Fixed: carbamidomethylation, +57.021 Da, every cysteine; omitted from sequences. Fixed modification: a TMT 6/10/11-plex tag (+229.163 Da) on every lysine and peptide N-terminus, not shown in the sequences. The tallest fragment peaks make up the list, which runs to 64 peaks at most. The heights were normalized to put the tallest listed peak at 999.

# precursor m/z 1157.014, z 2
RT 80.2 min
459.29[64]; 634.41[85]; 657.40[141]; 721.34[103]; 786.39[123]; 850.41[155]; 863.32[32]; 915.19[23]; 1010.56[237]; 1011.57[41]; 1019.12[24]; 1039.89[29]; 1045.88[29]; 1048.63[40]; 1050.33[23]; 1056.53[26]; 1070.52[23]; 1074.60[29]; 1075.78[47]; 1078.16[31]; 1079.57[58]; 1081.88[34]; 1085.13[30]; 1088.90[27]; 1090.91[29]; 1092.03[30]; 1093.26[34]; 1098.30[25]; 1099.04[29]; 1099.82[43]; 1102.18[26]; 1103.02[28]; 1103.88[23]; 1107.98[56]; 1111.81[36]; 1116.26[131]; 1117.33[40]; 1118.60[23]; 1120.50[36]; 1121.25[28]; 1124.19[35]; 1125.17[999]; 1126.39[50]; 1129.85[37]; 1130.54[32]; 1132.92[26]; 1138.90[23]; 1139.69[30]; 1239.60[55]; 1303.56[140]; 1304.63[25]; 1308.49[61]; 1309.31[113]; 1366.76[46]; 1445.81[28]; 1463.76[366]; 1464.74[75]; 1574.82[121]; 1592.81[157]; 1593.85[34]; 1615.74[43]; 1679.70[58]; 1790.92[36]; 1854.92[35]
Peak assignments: y3 = 634.41, y7 = 1010.56, y11 = 1366.76, y12 = 1463.76, y13 = 1592.81, y15 = 1854.92, b2 = 459.29, b4 = 721.34, b5 = 850.41, b10 = 1303.56, b14 = 1679.70, y12-H2O = 1445.81, y13-H2O = 1574.82, y7 13C = 1011.57, b10 13C = 1304.63, y12 13C = 1464.74, y13 13C = 1593.85
Candidate peptides:
1) NDM(ox)DEPPSGDFGGDEEK	0.99
Modified residues: oxidation on M3
Theoretical neutral mass: 2312.0156 Da
Intensity explained: 38%
Bonds covered: 6 of 16
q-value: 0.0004
Protein match: Chromodomain-helicase-DNA-binding protein 4 (Chd4, Q6PDQ2)
Protein positions: 571-587
Order not fixed by the main ion series: N1-D2, M3-D4, P7-D10, F11-D14, E15-K17

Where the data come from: Species sampled: Mus musculus. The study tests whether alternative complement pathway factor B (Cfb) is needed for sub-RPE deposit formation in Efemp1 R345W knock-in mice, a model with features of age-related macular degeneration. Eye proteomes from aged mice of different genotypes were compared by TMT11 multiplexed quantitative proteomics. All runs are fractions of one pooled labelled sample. Cleavage enzyme: trypsin. Note that the data were acquired on Orbitrap Fusion Lumos with CID fragmentation. Low-resolution MS/MS; allow 0.5 m/z on fragment masses.